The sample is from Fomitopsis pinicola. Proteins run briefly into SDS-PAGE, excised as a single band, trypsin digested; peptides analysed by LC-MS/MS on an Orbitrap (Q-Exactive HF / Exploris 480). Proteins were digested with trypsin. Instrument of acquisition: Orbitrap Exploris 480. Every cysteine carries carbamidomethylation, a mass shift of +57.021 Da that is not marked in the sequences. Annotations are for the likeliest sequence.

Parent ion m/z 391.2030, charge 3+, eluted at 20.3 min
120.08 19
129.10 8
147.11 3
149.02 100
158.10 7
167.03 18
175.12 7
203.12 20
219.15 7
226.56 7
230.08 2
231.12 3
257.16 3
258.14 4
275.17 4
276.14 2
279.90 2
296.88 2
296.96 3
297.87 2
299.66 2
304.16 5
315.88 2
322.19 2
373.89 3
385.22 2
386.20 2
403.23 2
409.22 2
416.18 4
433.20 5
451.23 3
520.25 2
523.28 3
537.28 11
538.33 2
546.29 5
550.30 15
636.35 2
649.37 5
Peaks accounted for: 175.12 = y(1), 304.16 = y(2), 433.20 = y(3), 546.29 = y(4), 416.18 = b(4)
Best hit: DKDGPILEER
Confidence: strong, 90%
Modifications: none; Chemical formula: C49H82N14O19; Monoisotopic mass: 1170.5881 Da; Share of listed intensity explained: 9%; Bond coverage: 5 of 9; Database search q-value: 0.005; Protein: TPR-like protein (DAEQUDRAFT_432604, A0A165NGL0); Measured neutral mass: 1170.587 Da